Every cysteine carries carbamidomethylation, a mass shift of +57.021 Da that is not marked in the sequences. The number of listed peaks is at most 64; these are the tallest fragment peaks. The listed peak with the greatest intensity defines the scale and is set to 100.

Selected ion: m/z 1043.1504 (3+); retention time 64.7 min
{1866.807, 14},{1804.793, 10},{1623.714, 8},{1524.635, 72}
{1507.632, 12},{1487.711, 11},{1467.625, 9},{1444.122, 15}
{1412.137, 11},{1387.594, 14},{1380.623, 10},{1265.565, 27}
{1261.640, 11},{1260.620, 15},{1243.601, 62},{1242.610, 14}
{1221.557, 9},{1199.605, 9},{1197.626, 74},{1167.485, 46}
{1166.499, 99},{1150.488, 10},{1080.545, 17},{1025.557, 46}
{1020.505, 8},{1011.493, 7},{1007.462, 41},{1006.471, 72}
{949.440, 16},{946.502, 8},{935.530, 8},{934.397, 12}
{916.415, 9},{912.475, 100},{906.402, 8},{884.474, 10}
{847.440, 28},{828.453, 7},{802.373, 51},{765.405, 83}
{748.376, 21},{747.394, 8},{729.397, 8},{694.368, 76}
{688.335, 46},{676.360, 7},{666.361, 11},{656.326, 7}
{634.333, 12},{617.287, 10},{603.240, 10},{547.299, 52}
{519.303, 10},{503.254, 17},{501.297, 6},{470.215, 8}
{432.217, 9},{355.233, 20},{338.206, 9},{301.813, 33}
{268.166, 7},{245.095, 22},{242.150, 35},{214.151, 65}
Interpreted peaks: 214.15 = a2; 242.15 = b2; 245.10 = int(PM[Oxidation]); 338.21 = b3-NH3; 355.23 = b3; 432.22 = y3; 503.25 = y4; 603.24 = int(PM[Oxidation]VGSD); 676.36 = b6; 688.34 = y6; 729.40 = b7-H2O; 747.39 = b7; 802.37 = y7; 828.45 = b8-H2O; 934.40 = y17++; 949.44 = y8; 1006.47 = y9; 1080.55 = b10-NH3; 1166.50 = y10; 1242.61 = b11-H2O; 1243.60 = b11-NH3; 1260.62 = b11; 1265.57 = y11; 1380.62 = y12; 1467.63 = y13; 1487.71 = b13-NH3; 1507.63 = y14-NH3; 1524.64 = y14; 1623.71 = y15
Putative IDs:
1. QLLSFSAVHNYPM[Oxidation]VGSDVCGFNGQAQER, confident
Mods: oxidation on M13 | Intensity explained: 48% | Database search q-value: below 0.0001 | Source protein: alpha-glucosidase (SMACR_08660, A0A8S8ZKC9) | Protein's organism: Sordaria macrospora | Precursor neutral mass: 3126.429 Da

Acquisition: This sample is of Sordaria macrospora origin. Recorded for this sample: strain: R19027 (wild type); genotype: wild type; genome: PRJNA391581; material: mycelium; time: 7 days; medium: BMM liquid medium; method: trypsin digestion, pH 8. Digest: trypsin.